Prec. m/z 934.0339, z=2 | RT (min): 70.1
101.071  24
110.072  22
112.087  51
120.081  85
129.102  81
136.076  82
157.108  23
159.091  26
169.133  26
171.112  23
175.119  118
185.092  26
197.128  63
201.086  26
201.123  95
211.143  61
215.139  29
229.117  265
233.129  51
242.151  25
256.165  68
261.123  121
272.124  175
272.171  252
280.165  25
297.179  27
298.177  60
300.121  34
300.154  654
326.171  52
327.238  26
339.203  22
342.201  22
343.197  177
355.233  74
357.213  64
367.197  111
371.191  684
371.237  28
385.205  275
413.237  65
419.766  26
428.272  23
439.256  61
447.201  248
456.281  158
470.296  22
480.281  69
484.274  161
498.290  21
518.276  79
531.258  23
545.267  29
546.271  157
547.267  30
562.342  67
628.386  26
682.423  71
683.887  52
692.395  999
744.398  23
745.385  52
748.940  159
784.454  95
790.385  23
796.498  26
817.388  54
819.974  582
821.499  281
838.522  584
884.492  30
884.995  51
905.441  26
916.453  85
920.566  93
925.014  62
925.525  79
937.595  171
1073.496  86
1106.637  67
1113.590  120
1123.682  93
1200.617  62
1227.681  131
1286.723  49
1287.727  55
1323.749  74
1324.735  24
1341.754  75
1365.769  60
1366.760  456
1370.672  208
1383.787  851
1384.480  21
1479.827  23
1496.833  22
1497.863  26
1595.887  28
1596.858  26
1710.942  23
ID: VEAALPYWVPLSLRPR (prob. 0.99)
Chemical formula: C89H139N23O21
Precursor mass error: +0.9 ppm
Bond coverage: 13 of 15
Protein: Uncharacterized protein C16orf95 (C16orf95, Q9H693)
Position in protein: 93-108
Protein's organism: Homo sapiens
Measured neutral mass: 1866.053 Da
Stretches of unproven order: P10-L11, S12-L13
Ions assigned: {"175.119": "y1 +R", "272.171": "y2 +P", "428.272": "y3 +R", "628.386": "y5 +SL", "838.522": "y7 +PL", "937.595": "y8 +V", "1123.682": "y9 +W", "562.342": "y9(2+)", "1286.723": "y10 +Y", "1383.787": "y11 +P", "692.395": "y11(2+)", "748.940": "y12(2+) +L", "784.454": "y13(2+) +A", "819.974": "y14(2+) +A", "884.492": "y15(2+) +E", "229.117": "b2 +VE", "300.154": "b3 +A", "371.191": "b4 +A", "484.274": "b5 +L", "744.398": "b7 +PY", "1595.887": "b14", "157.108": "y1-H2O", "821.499": "y7-NH3", "920.566": "y8-NH3", "1106.637": "y9-NH3", "1365.769": "y11-H2O", "1366.760": "y11-NH3", "683.887": "y11-NH3(2+)", "1479.827": "y12-NH3", "201.123": "a2", "343.197": "a4", "456.281": "a5", "925.014": "parent-H2O(2+)", "925.525": "parent-NH3(2+)", "169.133": "int. VP-CO", "197.128": "int. VP", "201.086": "int. EA", "211.143": "int. LP", "233.129": "int. PY-CO", "256.165": "int. AAL", "261.123": "int. PY", "272.124": "int. EAA", "280.165": "int. PLS-H2O", "298.177": "int. PLS", "385.205": "int. EAAL", "447.201": "int. PYW", "546.271": "int. PYWV", "112.087": "immonium R-NH3", "136.076": "immonium Y", "159.091": "immonium W", "884.995": "y15(2+) isotope", "1287.727": "y10 isotope"}

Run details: The sample was sourced from Homo sapiens. Recorded for this sample: material: ejaculated spermatozoa. Proteolysis: trypsin. Method used for fragmentation: HCD.